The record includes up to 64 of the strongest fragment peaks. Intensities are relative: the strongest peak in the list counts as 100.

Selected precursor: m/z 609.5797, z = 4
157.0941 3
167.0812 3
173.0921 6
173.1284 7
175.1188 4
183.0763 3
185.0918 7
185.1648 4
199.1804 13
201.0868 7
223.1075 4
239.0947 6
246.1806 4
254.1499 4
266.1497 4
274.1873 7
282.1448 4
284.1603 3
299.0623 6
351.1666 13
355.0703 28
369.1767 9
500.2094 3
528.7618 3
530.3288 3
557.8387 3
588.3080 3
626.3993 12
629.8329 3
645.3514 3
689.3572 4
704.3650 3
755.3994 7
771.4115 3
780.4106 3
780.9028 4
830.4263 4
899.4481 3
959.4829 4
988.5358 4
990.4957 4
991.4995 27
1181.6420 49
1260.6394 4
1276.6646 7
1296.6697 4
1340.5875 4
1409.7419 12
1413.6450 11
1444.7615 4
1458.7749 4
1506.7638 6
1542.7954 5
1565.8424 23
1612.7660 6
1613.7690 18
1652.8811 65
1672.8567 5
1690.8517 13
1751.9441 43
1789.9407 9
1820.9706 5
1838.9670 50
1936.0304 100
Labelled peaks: [(246.1806, "y2+ +VK"), (1181.6420, "y10+"), (1296.6697, "y11+ +D"), (1409.7419, "y12+ +I"), (1565.8424, "y14+ +GV"), (1652.8811, "y15+ +S"), (1751.9441, "y16+ +V"), (1838.9670, "y17+ +S"), (1936.0304, "y18+ +P"), (201.0868, "b2+ +EA"), (1820.9706, "y17-H2O+"), (183.0763, "b2-H2O+"), (282.1448, "b3-H2O+"), (369.1767, "b4-H2O+"), (173.0921, "a2+"), (167.0812, "internal PS-H2O"), (185.0918, "internal PS"), (266.1497, "internal PSV-H2O"), (284.1603, "internal PSV")]
Peptide: EAVSIPSVSGVIDHRPDVVTMVK [good]
PTMs: none | Monoisotopic mass: 2434.2890 Da | Bonds covered: 10 of 22 | Source protein: Peptidase M20 dimerisation domain-containing protein (g.19007, A0A1B6EJU9) | Location: 27-49 | Observed mass: 2434.290 Da | Order not fixed by the main ion series: E1-A2, V3-I5, G10-V11, H14-M21, V22-K23

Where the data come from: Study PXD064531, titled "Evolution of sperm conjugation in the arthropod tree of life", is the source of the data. Spermatostyles microdissected from seminal vesicles, sperm removed, solubilised in Laemmli buffer, separated by SDS-PAGE into 4 slices, in-gel trypsin digestion; nanoLC C18 90 min gradient on Orbitrap Fusion Lumos, data-dependent top-20 CID MS/MS. Sample conditions: organism: Cuerna striata; material: spermatostyles (pooled from several males); extract: SDS-PAGE gel slice, in-gel tryptic digest; fraction: gel slice 3. Proteolysis was carried out with trypsin. Instrument for these spectra: Orbitrap Fusion Lumos.